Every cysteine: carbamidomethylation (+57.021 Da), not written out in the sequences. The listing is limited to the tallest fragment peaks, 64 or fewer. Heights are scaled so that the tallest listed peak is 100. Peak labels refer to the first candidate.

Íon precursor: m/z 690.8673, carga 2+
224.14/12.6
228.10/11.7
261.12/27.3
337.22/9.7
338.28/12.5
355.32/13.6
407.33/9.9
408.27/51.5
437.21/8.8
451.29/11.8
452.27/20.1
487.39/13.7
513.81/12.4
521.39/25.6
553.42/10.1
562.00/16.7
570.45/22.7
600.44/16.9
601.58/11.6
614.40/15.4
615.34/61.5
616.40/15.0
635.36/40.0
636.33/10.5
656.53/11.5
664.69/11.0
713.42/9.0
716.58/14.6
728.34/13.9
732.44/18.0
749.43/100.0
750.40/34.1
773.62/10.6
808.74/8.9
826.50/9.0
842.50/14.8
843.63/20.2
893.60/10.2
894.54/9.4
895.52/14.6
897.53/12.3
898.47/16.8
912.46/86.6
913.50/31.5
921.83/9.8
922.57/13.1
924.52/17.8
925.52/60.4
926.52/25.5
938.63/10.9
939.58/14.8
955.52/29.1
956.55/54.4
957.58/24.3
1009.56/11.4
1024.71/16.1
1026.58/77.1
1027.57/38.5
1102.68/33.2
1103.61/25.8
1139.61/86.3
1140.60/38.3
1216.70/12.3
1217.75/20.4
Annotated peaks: [(261.12, "y2 +NK"), (408.27, "y3 +F"), (521.39, "y4 +L"), (635.36, "y5 +N"), (749.43, "y6 +N"), (912.46, "y7 +Y"), (1026.58, "y8 +N"), (513.81, "y8^2"), (1139.61, "y9 +L"), (570.45, "y9^2"), (355.32, "b3 +QLL"), (732.44, "y6-NH3"), (224.14, "b2-H2O"), (337.22, "b3-H2O"), (338.28, "b3-NH3"), (451.29, "b4-H2O"), (452.27, "b4-NH3"), (614.40, "b5-H2O"), (615.34, "b5-NH3"), (728.34, "b6-H2O"), (842.50, "b7-H2O"), (955.52, "b8-H2O"), (956.55, "b8-NH3"), (1102.68, "b9-H2O"), (1216.70, "b10-H2O"), (616.40, "b5-NH3+i"), (636.33, "y5+i"), (750.40, "y6+i"), (913.50, "y7+i"), (957.58, "b8-NH3+i"), (1027.57, "y8+i"), (1140.60, "y9+i")]
Sequence: QLLNYNNLFNK [0.99]
Elemental formula: C63H97N17O18
Calculated monoisotopic mass: 1379.7197 Da
Precursor mass error: +0.2 ppm
Explained intensity: 69%
Bond coverage: 8 of 10
Neutral mass: 1379.720 Da
Stretches of unproven order: Q1-L2, N10-K11

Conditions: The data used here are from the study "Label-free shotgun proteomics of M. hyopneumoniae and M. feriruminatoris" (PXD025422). Species listed for the study: Mesomycoplasma hyopneumoniae 232 and Mycoplasma feriruminatoris. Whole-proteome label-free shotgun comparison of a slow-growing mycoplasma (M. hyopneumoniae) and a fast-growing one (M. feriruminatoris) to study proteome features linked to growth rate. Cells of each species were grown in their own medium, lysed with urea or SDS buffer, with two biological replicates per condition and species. Recorded for this sample: strain: 232; material: cells; medium: Hayflick medium without glucose with 0.5% sodium pyruvate; time: 48 h growth. Digestion: trypsin. The fragmentation method was CID, and the measurements were made on LTQ Orbitrap Velos. Fragment m/z values are accurate only to about 0.5.